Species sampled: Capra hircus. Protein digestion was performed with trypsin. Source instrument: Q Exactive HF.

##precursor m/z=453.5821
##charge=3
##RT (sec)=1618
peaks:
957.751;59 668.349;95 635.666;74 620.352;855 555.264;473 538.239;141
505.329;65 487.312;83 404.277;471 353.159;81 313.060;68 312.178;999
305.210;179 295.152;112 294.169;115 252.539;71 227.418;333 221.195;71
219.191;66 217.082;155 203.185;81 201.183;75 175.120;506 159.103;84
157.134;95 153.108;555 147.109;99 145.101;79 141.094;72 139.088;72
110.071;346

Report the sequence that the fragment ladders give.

The precursor ion at m/z 453.5821 carries charge 3+, so its neutral mass is 1357.724 Da.

y ions read from the C-terminal end; the starting point is water plus a proton (19.018):
y1 175.120: +156.102 = R
y2 312.178: +137.058 = H
y? 555.264: +243.086 = possibly D + Q, or E + N, or G + W (order not shown)
y? 668.349: +113.085 = L/I
What is left from the last y ion to MH+: 690.38 = a gap, not read here

b fragments, read from the N-terminus, starting with one proton (1.007):
b1 404.277: +403.270 = V with the terminal +304.21
b2 505.329: +101.052 = T
b3 620.352: +115.023 = D

Joining the ladders at b 620.352 and y 668.349: 71.04 = A

Together the steps give [iTRAQ8plex]-VTDAL[243.086]HR, with each open stretch written as its mass. L stands for leucine or isoleucine, which have the same mass.

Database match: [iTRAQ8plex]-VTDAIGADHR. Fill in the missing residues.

Gap 243.086 -> GAD (243.086)
Total: 1357.726 Da calculated, 1357.724 Da from the precursor.

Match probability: 0.99
Peak annotations: 110.071 (H immonium) | 175.120 (y1) | 217.082 (internal TD) | 294.169 (y2-H2O) | 295.152 (y2-NH3) | 312.178 (y2) | 404.277 (b1) | 505.329 (b2) | 538.239 (y5-NH3) | 555.264 (y5) | 620.352 (b3) | 668.349 (y6)